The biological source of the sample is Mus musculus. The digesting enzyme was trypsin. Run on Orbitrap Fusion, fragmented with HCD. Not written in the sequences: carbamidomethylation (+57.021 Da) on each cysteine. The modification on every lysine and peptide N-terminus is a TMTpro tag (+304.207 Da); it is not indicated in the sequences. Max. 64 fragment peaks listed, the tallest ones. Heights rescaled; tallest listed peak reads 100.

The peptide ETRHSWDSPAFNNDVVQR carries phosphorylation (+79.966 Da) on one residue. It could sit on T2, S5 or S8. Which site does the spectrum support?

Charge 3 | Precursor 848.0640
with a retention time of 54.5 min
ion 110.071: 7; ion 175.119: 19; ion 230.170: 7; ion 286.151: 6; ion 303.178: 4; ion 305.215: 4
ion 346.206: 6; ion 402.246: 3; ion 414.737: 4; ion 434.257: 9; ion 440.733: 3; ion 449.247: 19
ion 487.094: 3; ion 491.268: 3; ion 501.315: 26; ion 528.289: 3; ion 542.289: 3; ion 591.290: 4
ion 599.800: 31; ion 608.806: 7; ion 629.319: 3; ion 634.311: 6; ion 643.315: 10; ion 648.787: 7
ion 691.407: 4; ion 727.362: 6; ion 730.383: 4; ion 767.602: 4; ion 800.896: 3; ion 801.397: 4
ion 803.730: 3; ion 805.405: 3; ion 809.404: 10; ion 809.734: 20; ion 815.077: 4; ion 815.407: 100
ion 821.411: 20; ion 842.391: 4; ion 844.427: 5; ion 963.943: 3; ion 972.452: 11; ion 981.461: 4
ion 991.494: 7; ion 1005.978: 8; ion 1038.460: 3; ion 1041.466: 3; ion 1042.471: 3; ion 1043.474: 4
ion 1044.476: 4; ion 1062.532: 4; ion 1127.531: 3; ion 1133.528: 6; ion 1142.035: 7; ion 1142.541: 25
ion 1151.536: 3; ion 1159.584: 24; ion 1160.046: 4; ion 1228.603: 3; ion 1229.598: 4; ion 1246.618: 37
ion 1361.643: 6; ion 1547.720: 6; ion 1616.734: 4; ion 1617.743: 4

The evidence from b3++ at 346.206, b4++ at 414.737 and b3 at 691.407 fits S5 and not T2. The fragment evidence, b7++ at 648.787, y11 at 1246.618 and y13 at 1547.720, agrees with S5 but not with S8. Site = S5; peptide = ETRHS[Phospho]WDSPAFNNDVVQR.

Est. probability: 0.99
Matched peaks: imm(H) 110.071 | y1 175.119 | y2-NH3 286.151 | y2 303.178 | whole tag 305.215 | b3++ 346.206 | y3 402.246 | b4++ 414.737 | b1 434.257 | b5-H3PO4++ 449.247 | y4 501.315 | b6-H3PO4++ 542.289 | b7-H3PO4++ 599.800 | b8-H3PO4++ 643.315 | b7++ 648.787 | b3 691.407 | b10-H3PO4++ 727.362 | y6 730.383 | b11-H3PO4++ 800.896 | b11-H3PO4++ 13C 801.397 | p-H3PO4+++ 815.407 | p-NH3+++ 842.391 | y7 844.427 | b14-H3PO4++ 972.452 | y8 991.494 | y17-H3PO4++ 1005.978 | y9 1062.532 | y10 1159.584 | y11-H2O 1228.603 | y11-NH3 1229.598 | y11 1246.618 | y12 1361.643 | y13 1547.720 | y14-H3PO4 1616.734 | y14-H3PO4 13C 1617.743